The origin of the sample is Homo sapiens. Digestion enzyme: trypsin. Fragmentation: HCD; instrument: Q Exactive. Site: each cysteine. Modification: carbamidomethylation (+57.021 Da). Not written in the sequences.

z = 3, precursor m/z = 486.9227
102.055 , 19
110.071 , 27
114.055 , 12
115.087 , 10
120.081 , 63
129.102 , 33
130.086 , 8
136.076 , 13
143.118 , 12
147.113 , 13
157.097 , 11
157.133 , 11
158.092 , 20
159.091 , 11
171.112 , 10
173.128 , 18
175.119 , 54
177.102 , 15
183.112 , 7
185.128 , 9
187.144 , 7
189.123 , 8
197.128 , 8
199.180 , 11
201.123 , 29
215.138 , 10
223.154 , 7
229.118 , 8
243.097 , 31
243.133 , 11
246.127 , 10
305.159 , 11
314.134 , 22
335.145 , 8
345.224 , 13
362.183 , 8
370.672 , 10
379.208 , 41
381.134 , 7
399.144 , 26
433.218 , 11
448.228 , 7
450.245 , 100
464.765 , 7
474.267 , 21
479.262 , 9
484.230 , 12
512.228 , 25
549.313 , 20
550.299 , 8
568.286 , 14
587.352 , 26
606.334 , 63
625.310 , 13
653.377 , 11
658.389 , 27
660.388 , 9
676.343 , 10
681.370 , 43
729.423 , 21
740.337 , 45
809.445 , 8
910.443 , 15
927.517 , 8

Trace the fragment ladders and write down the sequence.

Precursor: m/z 486.9227; charge: 3+; neutral mass: 1457.746 Da.

y series, read from the C-terminus, beginning at water plus a proton (19.018):
y1 175.119: +156.101 = R
y3 379.208: +204.089 = a gap that may be F + G (this step gives no order)
y4 450.245: +71.037 = A
y5 549.313: +99.068 = V
y6 606.334: +57.021 = G
How far from the last y ion to MH+? 852.42 = a gap (residues unknown)

b series from the N-terminal end, starting value H+ (1.007):
b? 399.144: +398.137 = a gap (residues unknown)
b? 512.228: +113.084 = L/I
b? 625.310: +113.082 = L/I
b? 740.337: +115.027 = D
b? 910.443: +170.106 = a gap that may be A + V, or G + L/I (this step gives no order)

b 740.337 plus y 606.334 differs from the neutral mass plus two protons by 113.09 = L/I

So far the sequence reads (398.137 Da)LLDLGVA(204.089 Da)R, with masses in place of the unread parts. I and L are not distinguished.

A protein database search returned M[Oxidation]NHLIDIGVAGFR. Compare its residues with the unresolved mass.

- M[Oxidation]NH: calculated 398.137, observed 398.137
- GF: calculated 204.090, observed 204.089
Its calculated mass is 1457.745 Da, and the precursor gives 1457.746.

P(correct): 95%
Peak annotations: 450.245 = y4 | 120.081 = imm F | 606.334 = y6 | 175.119 = y1 | 740.337 = b6 | 379.208 = y3 | 129.102 = int. GV-CO | 201.123 = int. ID-CO | 110.071 = imm H | 399.144 = b3 | 512.228 = b4 | 474.267 = y9^2 | 158.092 = y1-NH3 | 549.313 = y5 | 910.443 = b8 | 625.310 = b5 | 143.118 = int. IG-CO | 484.230 = a4 | 433.218 = y4-NH3 | 305.159 = y2-NH3 | 157.097 = int. GV | 676.343 = b6-CH4SO | 171.112 = int. IG | 370.672 = b6^2 | 479.262 = int. HLID | 362.183 = y3-NH3 | 229.118 = int. ID | 335.145 = b3-CH4SO | 448.228 = b4-CH4SO | 381.134 = b3-H2O